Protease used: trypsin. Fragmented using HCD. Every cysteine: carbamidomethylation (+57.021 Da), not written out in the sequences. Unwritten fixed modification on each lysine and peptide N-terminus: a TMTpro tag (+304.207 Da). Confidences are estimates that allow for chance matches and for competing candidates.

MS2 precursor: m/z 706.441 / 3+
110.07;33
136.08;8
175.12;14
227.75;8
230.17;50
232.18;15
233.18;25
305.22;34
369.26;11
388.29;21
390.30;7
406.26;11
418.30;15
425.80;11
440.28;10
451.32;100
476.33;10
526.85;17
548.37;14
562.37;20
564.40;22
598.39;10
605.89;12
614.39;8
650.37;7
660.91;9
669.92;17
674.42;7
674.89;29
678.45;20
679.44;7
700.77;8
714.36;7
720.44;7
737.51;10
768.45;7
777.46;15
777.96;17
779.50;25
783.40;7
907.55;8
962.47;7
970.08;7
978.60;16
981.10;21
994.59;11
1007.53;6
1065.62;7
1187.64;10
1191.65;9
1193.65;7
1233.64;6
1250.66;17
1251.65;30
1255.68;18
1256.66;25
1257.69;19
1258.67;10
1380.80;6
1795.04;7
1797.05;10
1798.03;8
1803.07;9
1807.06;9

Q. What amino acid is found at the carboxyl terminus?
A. Lysine (K).

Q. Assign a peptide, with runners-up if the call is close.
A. KLTTASQTNIK
Conf.: 99%

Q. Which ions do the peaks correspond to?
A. {"whole tag": 305.22, "b1^2": 369.26, "b2^2": 425.80, "y1": 451.32, "b3^2": 476.33, "b4^2": 526.85, "b5^2": 562.37, "y2": 564.40, "b6^2": 605.89, "b7-H2O^2": 660.91, "b7^2": 669.92, "y3": 678.45, "p-NH3^3": 700.77, "b8^2": 720.44, "b1": 737.51, "b9-H2O^2": 768.45, "b9^2": 777.46, "b9^2 13C": 777.96, "y4": 779.50, "y5": 907.55, "y6": 994.59, "y7": 1065.62, "y10": 1380.80}

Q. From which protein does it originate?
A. U3 small nucleolar RNA-associated protein NOL7 (NOL7, Q9UMY1), residues 121 to 131.

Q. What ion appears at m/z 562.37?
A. The ion b5^2 gives the peak at m/z 562.37; it corresponds to the first 5 residues (KLTTA), charge 2+.

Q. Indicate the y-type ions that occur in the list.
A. y1, y2, y3, y4, y5, y6, y7 and y10.

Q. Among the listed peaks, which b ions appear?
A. b1, b2, b3, b4, b5, b6, b7, b8 and b9.